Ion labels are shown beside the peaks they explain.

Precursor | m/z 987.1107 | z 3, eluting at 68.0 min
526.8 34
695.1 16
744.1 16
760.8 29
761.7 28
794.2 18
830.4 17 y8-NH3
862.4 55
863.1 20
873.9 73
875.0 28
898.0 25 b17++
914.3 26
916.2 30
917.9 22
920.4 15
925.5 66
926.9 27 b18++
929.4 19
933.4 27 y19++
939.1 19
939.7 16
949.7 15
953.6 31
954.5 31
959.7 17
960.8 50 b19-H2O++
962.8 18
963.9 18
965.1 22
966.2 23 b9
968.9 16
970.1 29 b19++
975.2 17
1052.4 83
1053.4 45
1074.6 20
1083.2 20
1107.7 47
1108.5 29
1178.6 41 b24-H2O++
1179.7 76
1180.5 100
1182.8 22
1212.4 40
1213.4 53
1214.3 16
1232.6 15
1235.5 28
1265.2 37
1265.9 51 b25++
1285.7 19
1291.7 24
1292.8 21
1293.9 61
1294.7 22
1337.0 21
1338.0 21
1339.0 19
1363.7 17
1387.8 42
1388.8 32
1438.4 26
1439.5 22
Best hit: CDPSDVGEYQCIIANEGGSCACSARVALK - low, 45%
Measured neutral mass: 2958.310 Da

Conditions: Proteins were cut into peptides with trypsin. Fragmented by CID. MS2 resolution: low (0.5 m/z tolerance).